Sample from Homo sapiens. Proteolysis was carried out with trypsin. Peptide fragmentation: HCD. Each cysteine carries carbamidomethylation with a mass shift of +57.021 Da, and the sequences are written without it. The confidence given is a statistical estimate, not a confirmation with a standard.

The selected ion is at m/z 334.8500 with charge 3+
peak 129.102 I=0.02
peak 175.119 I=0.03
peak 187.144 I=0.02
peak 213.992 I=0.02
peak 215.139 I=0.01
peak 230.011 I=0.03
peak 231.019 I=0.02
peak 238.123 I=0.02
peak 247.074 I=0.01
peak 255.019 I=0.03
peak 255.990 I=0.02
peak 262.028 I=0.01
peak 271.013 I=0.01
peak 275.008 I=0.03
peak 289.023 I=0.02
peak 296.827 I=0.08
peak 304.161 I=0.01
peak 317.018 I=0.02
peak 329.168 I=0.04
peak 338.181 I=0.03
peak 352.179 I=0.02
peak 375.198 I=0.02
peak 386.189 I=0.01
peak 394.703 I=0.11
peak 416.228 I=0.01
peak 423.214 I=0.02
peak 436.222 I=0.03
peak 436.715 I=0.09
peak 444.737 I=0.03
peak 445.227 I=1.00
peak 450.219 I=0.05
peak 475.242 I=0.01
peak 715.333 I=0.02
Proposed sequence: ITREQAER, probability 95%
Chemical formula: C40H71N15O15
Theoretical neutral mass: 1001.5254 Da
Share of listed intensity explained: 70%
Backbone bonds with an ion: 5 of 7
Observed mass: 1001.528 Da
Fragment annotation:
peak 129.102 I=0.02 n/a
peak 175.119 I=0.03 y(1)
peak 187.144 I=0.02 a(2)
peak 213.992 I=0.02 n/a
peak 215.139 I=0.01 b(2)
peak 230.011 I=0.03 n/a
peak 231.019 I=0.02 n/a
peak 238.123 I=0.02 n/a
peak 247.074 I=0.01 n/a
peak 255.019 I=0.03 n/a
peak 255.990 I=0.02 n/a
peak 262.028 I=0.01 n/a
peak 271.013 I=0.01 n/a
peak 275.008 I=0.03 n/a
peak 289.023 I=0.02 n/a
peak 296.827 I=0.08 n/a
peak 304.161 I=0.01 y(2)
peak 317.018 I=0.02 n/a
peak 329.168 I=0.04 n/a
peak 338.181 I=0.03 n/a
peak 352.179 I=0.02 n/a
peak 375.198 I=0.02 y(3)
peak 386.189 I=0.01 y(6)-NH3 2+
peak 394.703 I=0.11 y(6) 2+
peak 416.228 I=0.01 n/a
peak 423.214 I=0.02 n/a
peak 436.222 I=0.03 y(7)-H2O 2+
peak 436.715 I=0.09 y(7)-NH3 2+
peak 444.737 I=0.03 n/a
peak 445.227 I=1.00 y(7) 2+
peak 450.219 I=0.05 n/a
peak 475.242 I=0.01 n/a
peak 715.333 I=0.02 n/a